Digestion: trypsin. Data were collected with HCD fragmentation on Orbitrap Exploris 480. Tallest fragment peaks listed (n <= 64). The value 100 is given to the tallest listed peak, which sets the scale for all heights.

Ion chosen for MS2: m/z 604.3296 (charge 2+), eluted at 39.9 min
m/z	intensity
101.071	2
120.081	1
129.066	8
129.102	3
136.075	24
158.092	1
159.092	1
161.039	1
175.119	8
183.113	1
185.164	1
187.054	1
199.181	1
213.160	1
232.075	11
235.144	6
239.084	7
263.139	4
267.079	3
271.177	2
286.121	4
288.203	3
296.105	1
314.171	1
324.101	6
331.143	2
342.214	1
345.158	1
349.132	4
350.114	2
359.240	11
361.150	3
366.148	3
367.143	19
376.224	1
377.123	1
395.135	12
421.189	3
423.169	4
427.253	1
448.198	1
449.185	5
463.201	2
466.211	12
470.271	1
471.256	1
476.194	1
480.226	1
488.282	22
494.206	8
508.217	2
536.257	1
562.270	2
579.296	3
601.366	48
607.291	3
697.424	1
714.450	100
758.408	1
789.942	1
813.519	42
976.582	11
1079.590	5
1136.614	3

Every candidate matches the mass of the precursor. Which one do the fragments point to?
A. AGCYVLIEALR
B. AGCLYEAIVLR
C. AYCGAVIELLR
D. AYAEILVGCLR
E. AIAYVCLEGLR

The answer is A, AGCYVLIEALR. The b and y ion matches total 15 for A, 9 for B, 5 for C, 3 for D and 3 for E.

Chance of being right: 0.99
Ions assigned: 101.071 a2; 129.066 b2; 136.075 imm Y; 158.092 y1-NH3; 161.039 internal-GC; 175.119 y1; 185.164 internal-VL-CO; 213.160 internal-VL; 232.075 b3; 235.144 internal-YV-CO; 239.084 internal-CY-CO; 263.139 internal-YV; 267.079 internal-CY; 271.177 y2-NH3; 288.203 y2; 314.171 internal-IEA; 324.101 internal-GCY; 342.214 y3-NH3; 359.240 y3; 366.148 internal-CYV; 367.143 a4; 376.224 internal-YVL; 377.123 b4-H2O; 395.135 b4; 423.169 internal-GCYV; 427.253 internal-LIEA; 466.211 a5; 470.271 y4-H2O; 471.256 y4-NH3; 476.194 b5-H2O; 488.282 y4; 494.206 b5; 579.296 a6; 601.366 y5; 607.291 b6; 697.424 y6-NH3; 714.450 y6; 813.519 y7; 976.582 y8; 1079.590 y9; 1136.614 y10